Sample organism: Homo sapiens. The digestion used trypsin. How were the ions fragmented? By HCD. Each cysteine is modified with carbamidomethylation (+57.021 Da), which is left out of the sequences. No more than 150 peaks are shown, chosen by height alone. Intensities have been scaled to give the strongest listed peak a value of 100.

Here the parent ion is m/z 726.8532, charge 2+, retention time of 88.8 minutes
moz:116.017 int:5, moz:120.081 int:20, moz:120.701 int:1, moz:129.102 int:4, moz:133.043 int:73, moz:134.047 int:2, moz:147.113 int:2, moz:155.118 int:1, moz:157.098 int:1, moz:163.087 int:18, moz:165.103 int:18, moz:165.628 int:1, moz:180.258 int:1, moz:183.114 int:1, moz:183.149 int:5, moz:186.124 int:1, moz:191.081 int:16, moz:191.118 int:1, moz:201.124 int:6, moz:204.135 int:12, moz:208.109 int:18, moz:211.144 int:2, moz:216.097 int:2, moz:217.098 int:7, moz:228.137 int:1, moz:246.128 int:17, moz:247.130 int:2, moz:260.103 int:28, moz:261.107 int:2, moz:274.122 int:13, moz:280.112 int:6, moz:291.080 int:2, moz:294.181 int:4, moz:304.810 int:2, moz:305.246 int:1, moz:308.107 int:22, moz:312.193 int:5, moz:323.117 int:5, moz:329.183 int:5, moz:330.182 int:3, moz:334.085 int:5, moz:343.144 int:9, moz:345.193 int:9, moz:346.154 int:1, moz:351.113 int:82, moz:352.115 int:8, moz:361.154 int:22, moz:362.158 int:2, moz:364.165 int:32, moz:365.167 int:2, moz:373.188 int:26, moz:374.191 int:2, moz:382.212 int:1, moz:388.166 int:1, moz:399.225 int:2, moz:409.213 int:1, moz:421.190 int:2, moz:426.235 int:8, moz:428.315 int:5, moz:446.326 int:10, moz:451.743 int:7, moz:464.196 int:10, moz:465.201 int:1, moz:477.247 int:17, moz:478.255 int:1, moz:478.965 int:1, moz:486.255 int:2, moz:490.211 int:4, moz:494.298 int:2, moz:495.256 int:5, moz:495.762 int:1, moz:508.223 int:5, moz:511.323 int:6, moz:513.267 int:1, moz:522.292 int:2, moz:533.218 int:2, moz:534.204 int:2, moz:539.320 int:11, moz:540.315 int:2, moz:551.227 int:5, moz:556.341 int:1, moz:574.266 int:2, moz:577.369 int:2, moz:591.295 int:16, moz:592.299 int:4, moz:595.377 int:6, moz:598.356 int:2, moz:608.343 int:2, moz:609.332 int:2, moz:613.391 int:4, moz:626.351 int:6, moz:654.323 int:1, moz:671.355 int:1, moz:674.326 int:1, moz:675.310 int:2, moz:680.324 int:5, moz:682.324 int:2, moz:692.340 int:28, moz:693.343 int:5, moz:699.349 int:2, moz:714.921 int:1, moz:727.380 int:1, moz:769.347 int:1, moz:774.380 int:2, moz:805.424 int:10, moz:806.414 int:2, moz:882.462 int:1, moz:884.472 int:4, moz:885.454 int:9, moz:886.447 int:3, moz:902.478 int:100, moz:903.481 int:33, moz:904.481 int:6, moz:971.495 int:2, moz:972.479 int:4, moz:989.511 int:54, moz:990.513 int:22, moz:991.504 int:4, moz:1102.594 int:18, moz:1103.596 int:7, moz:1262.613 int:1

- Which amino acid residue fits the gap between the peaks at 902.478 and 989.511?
  The residue mass of serine (S) is 87.032, which matches the gap of 87.033.

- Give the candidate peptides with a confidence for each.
  * [+43.0058]-FCLSPLTNLCGK: confident, 99%

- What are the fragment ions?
  120.081: imm(F); 129.102: y(1)-H2O; 133.043: imm(C(cam)); 134.047: imm(C(cam)) isotope; 147.113: y(1); 163.087: a(1); 183.114: internal-LS-H2O; 183.149: internal-PL-CO; 186.124: y(2)-H2O; 191.081: b(1); 201.124: internal-LS; 204.135: y(2); 211.144: internal-PL; 216.097: internal-TN; 228.137: internal-NL; 246.128: internal-CL-CO; 247.130: internal-CL-CO isotope; 274.122: internal-CL; 294.181: internal-PLT-H2O; 312.193: internal-PLT; 323.117: a(2); 329.183: internal-LTN; 343.144: internal-CLS-H2O; 346.154: y(3)-H2O; 351.113: b(2); 352.115: b(2) isotope; 361.154: internal-CLS; 362.158: internal-CLS isotope; 364.165: y(3); 365.167: y(3) isotope; 388.166: internal-NLC; 399.225: internal-SPLT; 426.235: internal-PLTN; 451.743: y(8)++; 464.196: b(3); 465.201: b(3) isotope; 477.247: y(4); 478.255: y(4) isotope; 486.255: y(9)-H2O++; 495.256: y(9)++; 495.762: y(9)++ isotope; 533.218: b(4)-H2O; 539.320: internal-PLTNL; 551.227: b(4); 574.266: y(5)-NH3; 591.295: y(5); 592.299: y(5) isotope; 674.326: y(6)-H2O; 675.310: y(6)-NH3; 692.340: y(6); 693.343: y(6) isotope; 699.349: internal-PLTNLC; 805.424: y(7); 884.472: y(8)-H2O; 885.454: y(8)-NH3; 902.478: y(8); 903.481: y(8) isotope; 904.481: y(8) 2nd isotope; 971.495: y(9)-H2O; 972.479: y(9)-NH3; 989.511: y(9); 990.513: y(9) isotope; 1102.594: y(10); 1103.596: y(10) isotope; 1262.613: y(11)

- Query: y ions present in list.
  y1, y2, y3, y4, y5, y6, y7, y8, y9, y10 and y11.

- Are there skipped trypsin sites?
  No.